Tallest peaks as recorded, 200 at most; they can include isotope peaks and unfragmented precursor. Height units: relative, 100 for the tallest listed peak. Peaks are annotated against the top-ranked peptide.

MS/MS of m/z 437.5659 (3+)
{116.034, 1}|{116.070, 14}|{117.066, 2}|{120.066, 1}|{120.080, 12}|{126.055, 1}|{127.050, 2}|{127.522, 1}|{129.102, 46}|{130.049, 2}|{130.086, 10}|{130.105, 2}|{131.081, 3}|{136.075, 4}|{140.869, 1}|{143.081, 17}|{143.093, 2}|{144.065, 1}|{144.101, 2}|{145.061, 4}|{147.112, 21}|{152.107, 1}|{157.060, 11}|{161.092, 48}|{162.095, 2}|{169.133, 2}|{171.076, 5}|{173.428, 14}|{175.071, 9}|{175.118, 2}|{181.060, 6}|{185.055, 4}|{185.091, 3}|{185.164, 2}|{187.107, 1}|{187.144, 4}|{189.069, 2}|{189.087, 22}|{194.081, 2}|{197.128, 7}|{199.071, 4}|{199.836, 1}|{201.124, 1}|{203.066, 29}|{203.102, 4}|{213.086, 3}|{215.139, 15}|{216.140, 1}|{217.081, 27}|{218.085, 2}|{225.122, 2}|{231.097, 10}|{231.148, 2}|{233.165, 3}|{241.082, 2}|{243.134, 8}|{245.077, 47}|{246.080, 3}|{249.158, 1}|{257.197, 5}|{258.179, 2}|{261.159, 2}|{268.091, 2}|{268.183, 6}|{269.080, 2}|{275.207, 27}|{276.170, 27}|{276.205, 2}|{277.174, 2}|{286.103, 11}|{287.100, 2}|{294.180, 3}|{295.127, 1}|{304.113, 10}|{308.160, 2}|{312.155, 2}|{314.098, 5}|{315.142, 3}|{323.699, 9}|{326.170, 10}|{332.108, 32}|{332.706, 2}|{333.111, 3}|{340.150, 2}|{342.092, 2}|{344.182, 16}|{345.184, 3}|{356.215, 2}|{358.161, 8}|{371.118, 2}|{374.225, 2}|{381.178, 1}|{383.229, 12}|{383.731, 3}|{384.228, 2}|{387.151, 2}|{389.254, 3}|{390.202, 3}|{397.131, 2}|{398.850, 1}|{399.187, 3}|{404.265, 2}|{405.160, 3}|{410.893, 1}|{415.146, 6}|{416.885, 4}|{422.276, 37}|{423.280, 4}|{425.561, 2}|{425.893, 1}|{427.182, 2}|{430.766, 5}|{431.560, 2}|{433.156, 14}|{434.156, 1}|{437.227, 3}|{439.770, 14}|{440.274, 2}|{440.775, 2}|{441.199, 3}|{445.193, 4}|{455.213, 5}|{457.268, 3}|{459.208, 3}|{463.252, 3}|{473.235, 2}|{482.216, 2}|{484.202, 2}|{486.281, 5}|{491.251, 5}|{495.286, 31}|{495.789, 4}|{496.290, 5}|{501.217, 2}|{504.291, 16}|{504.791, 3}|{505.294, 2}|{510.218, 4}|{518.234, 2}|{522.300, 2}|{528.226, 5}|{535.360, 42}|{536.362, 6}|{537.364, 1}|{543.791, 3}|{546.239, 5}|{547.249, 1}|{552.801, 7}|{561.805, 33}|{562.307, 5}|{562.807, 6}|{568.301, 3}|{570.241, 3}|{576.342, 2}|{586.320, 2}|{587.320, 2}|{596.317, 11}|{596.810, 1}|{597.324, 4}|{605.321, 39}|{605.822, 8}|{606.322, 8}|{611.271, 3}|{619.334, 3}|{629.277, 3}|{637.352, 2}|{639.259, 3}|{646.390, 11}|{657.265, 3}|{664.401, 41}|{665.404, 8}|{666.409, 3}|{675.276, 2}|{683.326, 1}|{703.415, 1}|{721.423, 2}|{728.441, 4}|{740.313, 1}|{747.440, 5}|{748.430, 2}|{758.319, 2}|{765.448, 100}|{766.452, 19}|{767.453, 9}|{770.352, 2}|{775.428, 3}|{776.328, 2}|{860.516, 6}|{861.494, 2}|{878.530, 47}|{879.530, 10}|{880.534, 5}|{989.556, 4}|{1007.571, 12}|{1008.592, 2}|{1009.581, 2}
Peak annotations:
- 120.080: imm(F)
- 129.102: y1-18
- 130.086: y1-17
- 130.105: y1-18 13C
- 147.112: y1
- 161.092: a2
- 162.095: a2 13C
- 171.076: b2-18
- 175.071: int. SD-28
- 185.055: int. SD-18
- 187.144: int. LT-28
- 189.087: b2
- 197.128: int. LT-18
- 203.066: int. SD
- 203.102: int. TE-28
- 213.086: int. TE-18
- 215.139: int. LT
- 216.140: int. LT 13C
- 217.081: int. DE-28
- 218.085: int. DE-28 13C
- 225.122: int. EL-18
- 231.097: int. TE
- 233.165: int. LF-28
- 243.134: int. EL
- 245.077: int. DE
- 246.080: int. DE 13C
- 257.197: y2-18
- 258.179: y2-17
- 261.159: int. LF
- 268.183: y4(2+)
- 275.207: y2
- 276.170: int. FK
- 277.174: int. FK 13C
- 286.103: b3-18
- 304.113: b3
- 314.098: int. SDE-18
- 323.699: y5-18(2+)
- 326.170: int. ELT-18
- 332.108: int. SDE
- 332.706: y5(2+)
- 333.111: int. SDE 13C
- 340.150: int. DEL-18
- 344.182: int. ELT
- 345.184: int. ELT 13C
- 358.161: int. DEL
- 374.225: y6-18(2+)
- 383.229: y6(2+)
- 383.731: y6(2+) 13C
- 389.254: int. LFK
- 390.202: int. ELF
- 404.265: y3-18
- 405.160: a4
- 415.146: b4-18
- 422.276: y3
- 423.280: y3 13C
- 430.766: y7-18(2+)
- 431.560: parent-18(3+)
- 433.156: b4
- 434.156: b4 13C
- 439.770: y7(2+)
- 440.274: y7(2+) 13C
- 440.775: y7(2+) 13C2
- 445.193: int. SDEL
- 457.268: int. LTEL
- 459.208: int. DELT
- 491.251: int. TELF
- 495.286: y8-18(2+)
- 495.789: y8-18(2+) 13C
- 496.290: y8-18(2+) 13C2
- 504.291: y8(2+)
- 504.791: y8(2+) 13C
- 505.294: y8(2+) 13C2
- 528.226: b5-18
- 535.360: y4
- 536.362: y4 13C
- 537.364: y4 13C2
- 546.239: b5
- 552.801: y9-18(2+)
- 561.805: y9(2+)
- 562.307: y9(2+) 13C
- 562.807: y9(2+) 13C2
- 596.317: y10-18(2+)
- 596.810: y10-17(2+)
- 605.321: y10(2+)
- 605.822: y10(2+) 13C
- 606.322: y10(2+) 13C2
- 629.277: b6-18
- 646.390: y5-18
- 664.401: y5
- 665.404: y5 13C
- 666.409: y5 13C2
- 747.440: y6-18
- 758.319: b7-18
- 765.448: y6
- 766.452: y6 13C
- 767.453: y6 13C2
- 776.328: b7
- 860.516: y7-18
- 878.530: y7
- 879.530: y7 13C
- 880.534: y7 13C2
- 989.556: y8-18
- 1007.571: y8
Top hit: TSDELTELFKK (confidence 0.98)
Mods: none | Theoretical neutral mass: 1309.6765 Da | Precursor error: -0.5 ppm | Protein match: Molecular chaperone HtpG (htpG, A0ABV1DHF6) | Location: 539-549 | Species: Enterocloster hominis | Order not shown by the fragments: none

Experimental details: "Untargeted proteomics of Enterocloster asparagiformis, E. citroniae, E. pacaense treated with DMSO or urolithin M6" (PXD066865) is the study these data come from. Recorded for this sample: material: cell lysate; treatment: vehicle (DMSO); time: 4 h. The protease used was trypsin. Tandem mass spectra were obtained on Orbitrap Fusion.